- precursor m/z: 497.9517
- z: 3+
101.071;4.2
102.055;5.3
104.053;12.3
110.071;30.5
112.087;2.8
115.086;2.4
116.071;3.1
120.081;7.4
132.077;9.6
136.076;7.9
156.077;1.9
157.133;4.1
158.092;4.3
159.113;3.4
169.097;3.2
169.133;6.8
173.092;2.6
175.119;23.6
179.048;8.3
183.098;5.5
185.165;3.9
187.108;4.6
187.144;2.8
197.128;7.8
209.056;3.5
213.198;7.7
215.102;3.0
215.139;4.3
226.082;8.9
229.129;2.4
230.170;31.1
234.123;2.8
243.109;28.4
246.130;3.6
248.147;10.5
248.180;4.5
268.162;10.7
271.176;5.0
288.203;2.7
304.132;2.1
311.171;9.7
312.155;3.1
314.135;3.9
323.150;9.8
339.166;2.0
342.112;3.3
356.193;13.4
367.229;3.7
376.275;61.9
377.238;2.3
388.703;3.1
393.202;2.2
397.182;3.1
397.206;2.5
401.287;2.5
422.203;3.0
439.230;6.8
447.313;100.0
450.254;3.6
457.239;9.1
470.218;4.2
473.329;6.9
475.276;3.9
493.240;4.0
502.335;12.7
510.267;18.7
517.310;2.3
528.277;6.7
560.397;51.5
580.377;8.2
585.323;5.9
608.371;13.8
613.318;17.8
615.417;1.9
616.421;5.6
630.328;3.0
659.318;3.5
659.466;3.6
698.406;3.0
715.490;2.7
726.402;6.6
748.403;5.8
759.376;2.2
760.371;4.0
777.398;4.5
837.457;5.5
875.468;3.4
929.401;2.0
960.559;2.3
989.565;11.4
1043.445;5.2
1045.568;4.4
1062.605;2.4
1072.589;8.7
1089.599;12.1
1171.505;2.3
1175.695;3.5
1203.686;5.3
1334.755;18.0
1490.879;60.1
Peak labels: y1 +K[TMT6plex] 376.28 | y2 +A 447.31 | y3 +L 560.40 | y4 +V 659.47 | b2 +NQ 243.11 | b3 +L 356.19 | b4 +T 457.24 | b5 +A 528.28 | b6 +M 659.32 | b2-NH3 226.08 | b3-NH3 339.17 | b4-H2O 439.23 | b5-H2O 510.27 | TAM internal 304.13 | imm. Q 101.07 | imm. M 104.05 | intact tag 230.17
Candidate peptides: {"NQLTAMSSVLAK[TMT6plex]": "firm, 99%"}
Chemical formula: C61[13C]4H115N16[15N]O20S | Calculated monoisotopic mass: 1490.8330 Da | Precursor mass error: +0.2 ppm | Explained intensity: 41% | Backbone bonds with an ion: 9 of 11 | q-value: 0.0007 | Source protein: Eukaryotic translation initiation factor 3 subunit A (EIF3A, Q14152) | Protein positions: 521-532 | Observed mass: 1490.833 Da | Stretches of unproven order: N1-Q2

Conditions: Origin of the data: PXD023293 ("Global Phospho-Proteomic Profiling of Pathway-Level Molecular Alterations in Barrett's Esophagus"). In terms of species, the sample is from Homo sapiens. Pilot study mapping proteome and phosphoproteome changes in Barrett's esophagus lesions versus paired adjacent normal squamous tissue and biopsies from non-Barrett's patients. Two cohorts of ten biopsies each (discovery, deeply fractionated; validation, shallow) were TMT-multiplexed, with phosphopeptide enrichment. Recorded for this sample: material: esophageal biopsy; multiplexed: Barrett's esophagus, paired adjacent normal and non-Barrett's control biopsies. The proteins had been digested by trypsin. The instrument was Q Exactive HF-X. The peak lists were processed by MaxQuant, which moves fragments of known charge to their 1+ m/z.